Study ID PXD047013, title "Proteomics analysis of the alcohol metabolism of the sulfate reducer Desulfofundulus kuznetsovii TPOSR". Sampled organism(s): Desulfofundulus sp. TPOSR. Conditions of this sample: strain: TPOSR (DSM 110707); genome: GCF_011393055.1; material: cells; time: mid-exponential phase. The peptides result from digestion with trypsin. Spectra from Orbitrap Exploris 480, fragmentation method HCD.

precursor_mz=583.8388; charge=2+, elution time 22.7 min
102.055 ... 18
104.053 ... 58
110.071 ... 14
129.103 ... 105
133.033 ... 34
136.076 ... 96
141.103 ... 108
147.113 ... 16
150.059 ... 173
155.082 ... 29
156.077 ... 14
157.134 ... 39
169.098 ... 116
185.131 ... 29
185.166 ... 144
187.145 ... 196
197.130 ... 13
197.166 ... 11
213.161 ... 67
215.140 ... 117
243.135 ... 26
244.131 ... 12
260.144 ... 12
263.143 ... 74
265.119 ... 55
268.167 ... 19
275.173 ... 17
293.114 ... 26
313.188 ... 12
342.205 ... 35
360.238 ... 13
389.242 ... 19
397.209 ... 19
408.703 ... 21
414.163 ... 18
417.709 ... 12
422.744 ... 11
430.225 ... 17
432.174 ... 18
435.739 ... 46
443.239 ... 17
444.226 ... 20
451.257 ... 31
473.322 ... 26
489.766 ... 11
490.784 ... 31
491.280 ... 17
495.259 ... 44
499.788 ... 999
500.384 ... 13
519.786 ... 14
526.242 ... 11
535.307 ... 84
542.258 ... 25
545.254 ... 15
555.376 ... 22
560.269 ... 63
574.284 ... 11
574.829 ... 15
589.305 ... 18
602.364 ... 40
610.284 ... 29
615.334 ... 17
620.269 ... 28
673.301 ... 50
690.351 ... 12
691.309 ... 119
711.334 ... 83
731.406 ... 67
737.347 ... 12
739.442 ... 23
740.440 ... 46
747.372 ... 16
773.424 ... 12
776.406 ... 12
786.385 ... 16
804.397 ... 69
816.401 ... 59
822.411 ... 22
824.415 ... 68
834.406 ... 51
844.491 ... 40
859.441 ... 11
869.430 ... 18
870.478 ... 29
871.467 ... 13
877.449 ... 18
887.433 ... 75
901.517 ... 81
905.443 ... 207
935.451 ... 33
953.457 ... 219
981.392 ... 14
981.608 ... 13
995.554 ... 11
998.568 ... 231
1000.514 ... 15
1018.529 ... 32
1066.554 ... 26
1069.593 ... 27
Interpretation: PAPGLEELGRK (0.90)
Modified residues: none; Elemental formula: C51H87N15O16; Theoretical neutral mass: 1165.6455 Da; Precursor error: +15.0 ppm; Cleavages seen: 9 of 10; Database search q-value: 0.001; Observed mass: 1165.663 Da; Peptide ends: one end was not made by the enzyme
Fragment assignments:
147.113  y1
360.238  y3
473.322  y4
602.364  y5
731.406  y6
844.491  y7
901.517  y8
451.257  y8++
998.568  y9
499.788  y9++
535.307  y10++
169.098  b2
129.103  y1-H2O
490.784  y9-H2O++
141.103  a2
574.829  prec-H2O++
268.167  internal PGL
397.209  internal PGLE
102.055  immonium E